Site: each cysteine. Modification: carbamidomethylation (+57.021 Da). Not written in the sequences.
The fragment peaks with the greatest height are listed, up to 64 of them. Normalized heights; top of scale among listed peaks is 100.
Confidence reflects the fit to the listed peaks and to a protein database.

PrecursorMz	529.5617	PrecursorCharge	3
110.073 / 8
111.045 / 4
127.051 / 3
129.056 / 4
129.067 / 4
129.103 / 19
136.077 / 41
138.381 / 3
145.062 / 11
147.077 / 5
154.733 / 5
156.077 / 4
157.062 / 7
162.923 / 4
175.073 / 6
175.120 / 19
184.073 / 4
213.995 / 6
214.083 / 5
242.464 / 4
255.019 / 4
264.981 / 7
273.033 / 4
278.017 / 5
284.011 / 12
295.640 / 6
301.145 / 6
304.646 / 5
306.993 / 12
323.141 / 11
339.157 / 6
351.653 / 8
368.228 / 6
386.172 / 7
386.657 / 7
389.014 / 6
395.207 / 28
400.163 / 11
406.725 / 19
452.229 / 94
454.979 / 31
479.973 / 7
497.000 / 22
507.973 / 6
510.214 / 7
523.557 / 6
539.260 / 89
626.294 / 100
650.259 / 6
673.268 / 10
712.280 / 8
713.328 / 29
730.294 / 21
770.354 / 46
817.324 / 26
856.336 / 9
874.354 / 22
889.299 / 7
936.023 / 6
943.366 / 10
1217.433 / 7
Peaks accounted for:
110.073 → Imm-H
127.051 → int. GS-H2O
136.077 → Imm-Y
145.062 → int. GS
147.077 → int. SS-CO
157.062 → int. SS-H2O
175.073 → int. SS
175.120 → y1
304.646 → y6-H2O++
395.207 → y3
400.163 → b10-H2O++
452.229 → y4
510.214 → b7
523.557 → p-H2O+++
539.260 → y5
626.294 → y6
673.268 → b8
712.280 → b9-H2O
713.328 → y7
730.294 → b9
770.354 → y8
817.324 → b10
856.336 → b11-H2O
874.354 → b11
943.366 → b12-H2O
ID: GGGGHGSYGSGSSSGGYR (almost certain)
PTMs: none
Precursor mass error: +8.0 ppm
Share of listed intensity explained: 69%
Cleavages seen: 10 of 17
Precursor neutral mass: 1585.663 Da

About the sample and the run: The biological material was derived from Homo sapiens. Fragmentation type: HCD.